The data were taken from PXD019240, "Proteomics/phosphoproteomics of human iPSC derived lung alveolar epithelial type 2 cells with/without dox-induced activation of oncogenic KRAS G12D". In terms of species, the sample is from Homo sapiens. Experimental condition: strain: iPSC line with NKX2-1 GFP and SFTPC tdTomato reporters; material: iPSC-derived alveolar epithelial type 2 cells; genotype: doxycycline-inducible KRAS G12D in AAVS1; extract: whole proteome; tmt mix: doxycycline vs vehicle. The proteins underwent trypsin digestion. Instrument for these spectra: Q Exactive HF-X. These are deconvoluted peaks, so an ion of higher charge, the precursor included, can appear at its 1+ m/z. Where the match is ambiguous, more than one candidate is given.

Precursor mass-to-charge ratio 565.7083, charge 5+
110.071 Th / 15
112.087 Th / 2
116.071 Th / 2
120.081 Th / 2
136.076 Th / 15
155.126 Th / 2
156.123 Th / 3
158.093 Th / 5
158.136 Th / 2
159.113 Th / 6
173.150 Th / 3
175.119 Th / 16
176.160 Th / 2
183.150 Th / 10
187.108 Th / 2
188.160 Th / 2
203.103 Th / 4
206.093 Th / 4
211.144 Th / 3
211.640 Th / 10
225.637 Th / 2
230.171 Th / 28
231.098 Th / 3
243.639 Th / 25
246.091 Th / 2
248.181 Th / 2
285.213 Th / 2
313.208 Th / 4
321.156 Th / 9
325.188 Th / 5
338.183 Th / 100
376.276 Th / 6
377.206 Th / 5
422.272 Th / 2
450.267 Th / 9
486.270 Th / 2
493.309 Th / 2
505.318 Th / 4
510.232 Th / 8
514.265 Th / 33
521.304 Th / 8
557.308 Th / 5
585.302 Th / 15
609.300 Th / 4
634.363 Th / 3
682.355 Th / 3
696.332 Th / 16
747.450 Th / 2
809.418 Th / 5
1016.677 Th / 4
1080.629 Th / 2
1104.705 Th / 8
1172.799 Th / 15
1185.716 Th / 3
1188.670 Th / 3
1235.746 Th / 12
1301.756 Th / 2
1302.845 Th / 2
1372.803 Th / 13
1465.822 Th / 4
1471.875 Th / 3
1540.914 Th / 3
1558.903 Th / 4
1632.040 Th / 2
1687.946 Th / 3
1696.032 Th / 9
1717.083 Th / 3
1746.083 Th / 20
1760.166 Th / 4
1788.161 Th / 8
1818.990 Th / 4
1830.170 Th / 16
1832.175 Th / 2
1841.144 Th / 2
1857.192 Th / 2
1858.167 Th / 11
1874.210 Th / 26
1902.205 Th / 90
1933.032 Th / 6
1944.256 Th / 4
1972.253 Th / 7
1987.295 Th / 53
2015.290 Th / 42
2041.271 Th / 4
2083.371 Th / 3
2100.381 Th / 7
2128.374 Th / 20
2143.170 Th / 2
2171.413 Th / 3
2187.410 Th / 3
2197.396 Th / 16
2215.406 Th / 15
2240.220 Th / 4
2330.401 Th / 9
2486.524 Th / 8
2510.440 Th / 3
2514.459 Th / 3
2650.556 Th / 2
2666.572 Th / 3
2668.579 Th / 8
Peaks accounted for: 376.276 y1+, 505.318 y2+, 634.363 y3+, 747.450 y4+, 1104.705 y5+, 1235.746 y6+, 1372.803 y7+, 1471.875 y8+, 1558.903 y9+, 1687.946 y10+, 1818.990 y11+, 1933.032 y12+, 2143.170 y14+, 2240.220 y15+, 377.206 b1+, 514.265 b2+, 585.302 b3+, 682.355 b4+, 450.267 b2-CH4SO+, 521.304 b3-CH4SO+, 486.270 a2+, 557.308 a3+, 110.071 immonium H, 230.171 whole tag
First choice: [TMT6plex]-M[Oxidation]HAPPINMESVHMK[TMT6plex]IEEK[TMT6plex]
Conf.: 0.99
Formula: C115[13C]12H209N28[15N]3O34S3 | Calculated mass: 2823.5054 Da | Mass error: -0.1 ppm | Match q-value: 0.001 | Observed mass: 2823.505 Da